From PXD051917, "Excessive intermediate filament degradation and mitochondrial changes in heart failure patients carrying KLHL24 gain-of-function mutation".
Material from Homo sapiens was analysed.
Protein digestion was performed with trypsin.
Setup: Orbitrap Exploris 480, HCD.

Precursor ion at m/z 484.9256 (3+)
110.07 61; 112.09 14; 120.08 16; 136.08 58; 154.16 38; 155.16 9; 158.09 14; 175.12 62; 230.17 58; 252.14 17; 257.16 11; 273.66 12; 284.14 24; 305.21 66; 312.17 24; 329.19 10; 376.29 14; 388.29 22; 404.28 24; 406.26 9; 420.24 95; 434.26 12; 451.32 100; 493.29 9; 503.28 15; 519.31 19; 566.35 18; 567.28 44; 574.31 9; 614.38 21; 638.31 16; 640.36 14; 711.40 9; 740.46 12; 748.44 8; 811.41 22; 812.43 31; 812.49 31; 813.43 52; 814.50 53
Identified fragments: 136.08: Y immonium; 305.21: intact tag; 420.24: b1; 451.32: y1; 503.28: b2-CH4SO; 567.28: b2; 574.31: b3-CH4SO; 614.38: y2; 638.31: b3; 711.40: y3-NH3
Best candidate: [TMTpro]-DM[Oxidation]ASNYK[TMTpro] - 99%
Error: -1.8 ppm; Cleavages seen: 5 of 6; From protein: Myoglobin (MB, P02144); Position in protein: 142-148; Organism: Homo sapiens; Measured neutral mass: 1451.755 Da